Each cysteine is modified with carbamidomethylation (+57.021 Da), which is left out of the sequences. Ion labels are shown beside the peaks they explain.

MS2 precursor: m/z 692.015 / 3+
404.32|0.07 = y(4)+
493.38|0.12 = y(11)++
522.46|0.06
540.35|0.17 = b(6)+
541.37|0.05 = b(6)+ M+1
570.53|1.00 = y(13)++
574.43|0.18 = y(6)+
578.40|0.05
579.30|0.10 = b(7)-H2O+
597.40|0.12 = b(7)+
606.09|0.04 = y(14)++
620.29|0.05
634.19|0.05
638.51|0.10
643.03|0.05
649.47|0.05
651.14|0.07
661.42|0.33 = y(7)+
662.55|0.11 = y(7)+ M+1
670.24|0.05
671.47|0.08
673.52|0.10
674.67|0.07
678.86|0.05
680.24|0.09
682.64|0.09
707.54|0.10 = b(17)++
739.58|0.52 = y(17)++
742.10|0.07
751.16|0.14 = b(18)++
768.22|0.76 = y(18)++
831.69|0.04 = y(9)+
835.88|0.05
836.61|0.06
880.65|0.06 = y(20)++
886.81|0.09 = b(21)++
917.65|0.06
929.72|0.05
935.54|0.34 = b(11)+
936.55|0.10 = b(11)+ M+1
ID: GSP(+15.99)GPQGPP(+15.99)GAPGPGGISGITGAR (low); else GSP(+15.99)GPQGP(+15.99)PGAPGPGGISGITGAR (very low)

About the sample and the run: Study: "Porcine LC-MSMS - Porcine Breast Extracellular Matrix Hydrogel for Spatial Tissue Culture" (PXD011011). In terms of species, the sample is from Sus scrofa domesticus. Proteomic characterisation of the extracellular matrix extracted from decellularised porcine breast fatty tissue, used to make hydrogels and porous scaffolds for spatial culture of human breast cells. Decellularisation with detergents (conventional method versus a modified method) was followed by protein extraction with a urea/thiourea gradient and LC-MS/MS identification. Recorded for this sample: material: decellularized breast fatty tissue extracellular matrix. The proteins were cleaved with trypsin. The mass spectrometer used for acquisition was LTQ Orbitrap Elite. The fragment scans are low resolution (about ±0.5 m/z).